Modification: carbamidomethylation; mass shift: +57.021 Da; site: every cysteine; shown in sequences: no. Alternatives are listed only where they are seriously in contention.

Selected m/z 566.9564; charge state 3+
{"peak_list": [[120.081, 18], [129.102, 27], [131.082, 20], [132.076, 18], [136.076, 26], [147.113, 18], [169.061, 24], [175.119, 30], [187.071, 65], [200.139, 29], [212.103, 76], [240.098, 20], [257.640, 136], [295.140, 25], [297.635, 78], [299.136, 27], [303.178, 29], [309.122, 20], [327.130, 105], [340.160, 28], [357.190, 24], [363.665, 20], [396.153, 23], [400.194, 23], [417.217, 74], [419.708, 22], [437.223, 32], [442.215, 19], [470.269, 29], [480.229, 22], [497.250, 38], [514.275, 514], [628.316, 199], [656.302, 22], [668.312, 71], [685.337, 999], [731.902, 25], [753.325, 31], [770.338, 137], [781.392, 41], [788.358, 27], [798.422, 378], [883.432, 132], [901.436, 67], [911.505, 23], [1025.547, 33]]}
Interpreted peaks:
  175.119 y1
  303.178 y2
  417.217 y3
  514.275 y4
  257.640 y4++
  628.316 y5
  685.337 y6
  798.422 y7
  911.505 y8
  1025.547 y9
  187.071 b2
  788.358 b7
  901.436 b8
  400.194 y3-NH3
  497.250 y4-NH3
  668.312 y6-NH3
  781.392 y7-NH3
  169.061 b2-H2O
  240.098 b3-H2O
  327.130 b4-H2O
  656.302 b6-H2O
  770.338 b7-H2O
  883.432 b8-H2O
  442.215 b8-H2O++
  212.103 internal-NP
  340.160 internal-PNQ
  357.190 internal-K(gg)N
  470.269 internal-K(gg)NI
Ranked matches:
- EGASSK(gg)NILGNPNQR, probability 99%
Mods: a diglycine remnant of ubiquitin on K6
Share of listed intensity explained: 87%
Cleavages seen: 10 of 14
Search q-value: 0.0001
Source protein: Sterile alpha motif domain-containing protein 9-like (Samd9l, Q69Z37)
Residues: 341-355
Organism: Mus musculus
Precursor neutral mass: 1697.847 Da

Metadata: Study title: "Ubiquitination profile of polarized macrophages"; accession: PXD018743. The sample was obtained from Mus musculus. Experimental condition: material: macrophages; treatment: vehicle (PBS); extract: K-ε-GG ubiquitin remnant peptide enrichment. The digestion used trypsin. Spectra were recorded on Q Exactive using HCD fragmentation.